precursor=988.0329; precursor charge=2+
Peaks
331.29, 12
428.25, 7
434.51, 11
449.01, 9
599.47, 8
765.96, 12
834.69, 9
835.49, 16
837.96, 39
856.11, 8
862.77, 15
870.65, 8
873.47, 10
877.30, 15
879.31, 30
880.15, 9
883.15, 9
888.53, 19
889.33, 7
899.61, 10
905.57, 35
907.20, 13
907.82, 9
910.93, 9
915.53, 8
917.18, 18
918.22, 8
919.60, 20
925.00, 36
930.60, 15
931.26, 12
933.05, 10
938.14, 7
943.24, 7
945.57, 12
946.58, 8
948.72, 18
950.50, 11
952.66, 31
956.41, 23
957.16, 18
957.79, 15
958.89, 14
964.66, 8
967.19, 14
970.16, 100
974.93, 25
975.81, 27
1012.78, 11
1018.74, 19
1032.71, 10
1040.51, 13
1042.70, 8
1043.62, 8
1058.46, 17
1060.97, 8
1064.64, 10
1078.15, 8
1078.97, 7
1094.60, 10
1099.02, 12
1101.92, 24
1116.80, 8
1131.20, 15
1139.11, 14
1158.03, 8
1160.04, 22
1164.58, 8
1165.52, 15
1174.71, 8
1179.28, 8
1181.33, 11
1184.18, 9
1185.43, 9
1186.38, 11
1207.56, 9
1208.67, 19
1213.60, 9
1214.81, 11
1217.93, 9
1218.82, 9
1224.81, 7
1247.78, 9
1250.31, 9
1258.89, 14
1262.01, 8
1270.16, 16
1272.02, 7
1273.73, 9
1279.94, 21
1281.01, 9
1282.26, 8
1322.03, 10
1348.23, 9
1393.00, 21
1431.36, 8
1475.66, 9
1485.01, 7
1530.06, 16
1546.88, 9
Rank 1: VTTPLALNFLADGSFPPSK
Match probability: 90%
Modifications: none
Formula: C92H143N21O27
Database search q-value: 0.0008
Residues whose order the peaks leave open: V1-A6, N8-F9, D12-F15, P17-K19
Assignments: {"y(3)": 331.29, "y(4)": 428.25, "y(8)": 834.69, "y(9)": 905.57, "y(10)": 1018.74, "y(12)": 1279.94, "y(13)": 1393.00, "b(9)": 957.79, "b(15)-H2O": 1530.06, "y(12) M+1": 1281.01}

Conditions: The sample was obtained from Selaginella moellendorffii. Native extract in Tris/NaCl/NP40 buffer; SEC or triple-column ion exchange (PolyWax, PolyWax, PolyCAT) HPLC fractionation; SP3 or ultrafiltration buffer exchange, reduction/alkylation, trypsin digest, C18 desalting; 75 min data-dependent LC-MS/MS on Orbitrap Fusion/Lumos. Recorded for this sample: run type: fraction series; material: green tissue; extract: native protein extract, size exclusion chromatography; fraction: SEC fraction 33. The sample was digested using trypsin. The data come from Orbitrap Fusion Lumos. The fragment scans are low resolution (about ±0.5 m/z).